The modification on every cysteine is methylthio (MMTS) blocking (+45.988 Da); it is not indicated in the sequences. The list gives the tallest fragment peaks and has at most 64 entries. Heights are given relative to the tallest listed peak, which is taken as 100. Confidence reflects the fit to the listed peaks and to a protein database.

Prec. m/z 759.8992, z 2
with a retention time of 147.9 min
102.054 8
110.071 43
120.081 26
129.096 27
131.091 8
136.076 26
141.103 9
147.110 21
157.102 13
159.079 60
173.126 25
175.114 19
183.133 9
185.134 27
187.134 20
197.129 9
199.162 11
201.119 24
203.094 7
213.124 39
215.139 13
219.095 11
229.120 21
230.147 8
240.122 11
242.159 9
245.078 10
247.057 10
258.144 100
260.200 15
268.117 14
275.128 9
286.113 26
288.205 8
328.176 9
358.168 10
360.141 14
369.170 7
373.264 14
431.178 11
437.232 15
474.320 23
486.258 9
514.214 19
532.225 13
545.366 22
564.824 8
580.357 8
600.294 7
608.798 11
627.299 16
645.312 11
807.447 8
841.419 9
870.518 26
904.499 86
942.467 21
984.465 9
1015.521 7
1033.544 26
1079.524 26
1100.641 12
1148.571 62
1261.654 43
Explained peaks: 147.110: y1 +K; 260.200: y2 +L; 474.320: y4 +TI; 545.366: y5 +A; 807.447: y7 +CI; 904.499: y8 +P; 1033.544: y9 +E; 1148.571: y10 +D; 1261.654: y11 +L; 159.079: b2 +TG; 258.144: b3 +V; 486.258: b5 +LD; 1015.521: y9-H2O; 230.147: a3; 360.141: internal-PCI; 431.178: internal-PCIA; 532.225: internal-PCIAT; 645.312: internal-PCIATI; 102.054: imm E
Likeliest peptide: TGVLDEPCIATILK (0.99)
Modified residues: only the fixed ones
Formula: C66H115N15O21S2
Calculated monoisotopic mass: 1517.7833 Da
Error: +0.3 ppm
Organism: Gallus gallus
Observed mass: 1517.784 Da
Order not shown by the fragments: T1-G2, C8-I9, T11-I12

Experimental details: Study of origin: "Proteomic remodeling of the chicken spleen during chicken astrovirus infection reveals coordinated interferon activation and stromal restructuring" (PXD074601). Species of origin: Gallus gallus. Experimental condition: strain: specific-pathogen-free White Leghorn; material: spleen; time: 4 days post-infection. Digestion: trypsin. Instrument | Q Exactive.